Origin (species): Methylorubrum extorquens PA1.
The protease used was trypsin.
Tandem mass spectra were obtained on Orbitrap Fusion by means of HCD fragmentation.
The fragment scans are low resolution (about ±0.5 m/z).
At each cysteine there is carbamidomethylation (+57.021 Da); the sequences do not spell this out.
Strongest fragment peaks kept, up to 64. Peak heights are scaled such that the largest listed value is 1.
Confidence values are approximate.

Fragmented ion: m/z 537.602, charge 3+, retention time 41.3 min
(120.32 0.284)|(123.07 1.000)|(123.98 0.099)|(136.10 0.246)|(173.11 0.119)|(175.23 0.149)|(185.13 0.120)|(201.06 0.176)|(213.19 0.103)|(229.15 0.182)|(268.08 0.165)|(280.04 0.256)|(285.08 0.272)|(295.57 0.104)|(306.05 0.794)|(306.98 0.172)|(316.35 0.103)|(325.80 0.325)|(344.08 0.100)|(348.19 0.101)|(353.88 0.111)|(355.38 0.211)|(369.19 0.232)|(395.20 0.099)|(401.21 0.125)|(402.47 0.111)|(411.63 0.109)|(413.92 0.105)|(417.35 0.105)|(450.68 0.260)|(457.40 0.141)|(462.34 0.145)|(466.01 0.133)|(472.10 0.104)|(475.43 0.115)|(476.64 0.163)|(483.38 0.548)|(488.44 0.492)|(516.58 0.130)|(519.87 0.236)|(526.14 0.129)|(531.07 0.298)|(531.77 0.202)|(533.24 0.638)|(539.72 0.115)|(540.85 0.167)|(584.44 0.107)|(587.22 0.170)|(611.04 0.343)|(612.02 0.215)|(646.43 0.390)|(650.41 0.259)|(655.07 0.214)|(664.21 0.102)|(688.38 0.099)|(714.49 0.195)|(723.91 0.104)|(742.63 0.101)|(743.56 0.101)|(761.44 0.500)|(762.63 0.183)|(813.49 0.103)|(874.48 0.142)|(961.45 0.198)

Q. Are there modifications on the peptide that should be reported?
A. Nope.

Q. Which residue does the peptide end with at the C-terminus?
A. R, that is, arginine.

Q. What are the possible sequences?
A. FHDLHSIDLATGER, probability 99%

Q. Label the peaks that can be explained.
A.
175.23  y1
285.08  b2
325.80  b5(2+)
369.19  b6(2+)
462.34  y4
483.38  b8(2+)
531.77  p-18(3+)
533.24  y5
539.72  b9(2+)
646.43  y6
650.41  b5
664.21  y12(2+)
761.44  y7
762.63  y7 M+1
874.48  y8
961.45  y9

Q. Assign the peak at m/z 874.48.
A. For m/z 874.48, the assignment is y8: the last 8 residues (IDLATGER), charge 1+.

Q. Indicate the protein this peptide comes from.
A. S9 family peptidase (KEC54_01255, A0AAX3WIF9), residues 133 to 146 (other genes whose proteins hold it: 3).

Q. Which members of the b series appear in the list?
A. b2, b5, b6, b8 and b9.

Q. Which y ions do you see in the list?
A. y1, y4, y5, y6, y7, y8, y9 and y12.